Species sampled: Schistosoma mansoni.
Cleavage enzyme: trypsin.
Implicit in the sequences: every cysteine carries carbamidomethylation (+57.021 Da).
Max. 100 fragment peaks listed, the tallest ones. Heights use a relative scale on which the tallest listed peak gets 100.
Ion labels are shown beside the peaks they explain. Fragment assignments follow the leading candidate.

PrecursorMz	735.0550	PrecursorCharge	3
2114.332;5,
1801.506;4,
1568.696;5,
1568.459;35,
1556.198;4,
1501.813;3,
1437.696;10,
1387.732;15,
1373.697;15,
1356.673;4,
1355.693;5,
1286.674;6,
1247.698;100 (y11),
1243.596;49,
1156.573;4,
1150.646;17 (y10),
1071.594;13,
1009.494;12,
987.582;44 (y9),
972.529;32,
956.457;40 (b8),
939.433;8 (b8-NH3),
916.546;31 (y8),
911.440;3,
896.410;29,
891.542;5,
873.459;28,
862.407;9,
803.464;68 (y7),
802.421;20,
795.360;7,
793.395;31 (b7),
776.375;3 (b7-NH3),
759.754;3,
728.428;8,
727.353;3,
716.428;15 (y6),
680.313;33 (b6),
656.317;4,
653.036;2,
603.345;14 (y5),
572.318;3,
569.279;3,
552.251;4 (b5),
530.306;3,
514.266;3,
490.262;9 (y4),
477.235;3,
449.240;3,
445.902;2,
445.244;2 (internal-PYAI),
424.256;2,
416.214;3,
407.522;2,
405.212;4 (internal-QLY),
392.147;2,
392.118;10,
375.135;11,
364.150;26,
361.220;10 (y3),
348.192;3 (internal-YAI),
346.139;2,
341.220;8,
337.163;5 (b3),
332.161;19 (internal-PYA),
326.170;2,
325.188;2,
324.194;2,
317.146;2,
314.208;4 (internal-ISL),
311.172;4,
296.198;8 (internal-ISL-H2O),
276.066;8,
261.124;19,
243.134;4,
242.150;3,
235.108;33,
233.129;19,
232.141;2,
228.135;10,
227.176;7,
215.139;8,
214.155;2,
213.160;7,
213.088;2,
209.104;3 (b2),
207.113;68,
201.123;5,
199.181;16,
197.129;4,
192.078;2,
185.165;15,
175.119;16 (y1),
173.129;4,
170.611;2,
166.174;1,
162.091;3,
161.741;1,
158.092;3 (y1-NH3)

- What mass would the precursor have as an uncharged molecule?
  First m/z − 1.00728, then × 3: 2202.143 Da.

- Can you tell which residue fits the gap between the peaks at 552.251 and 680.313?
  It works out to 128.062, which fits glutamine (Q) (residue mass 128.059).

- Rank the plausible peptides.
  AHQTNQLYPYAISLIESVR (prob. 99%)
Further peaks fit a co-eluting peptide: SFEIVQITSQVVAGTNHFVK/3 at m/z 735.40, with b2 235.108, b3 364.150, b4 477.235, y4 530.306, y7 802.421, y8 873.459, y9 972.529, y10 1071.594, y13 1387.732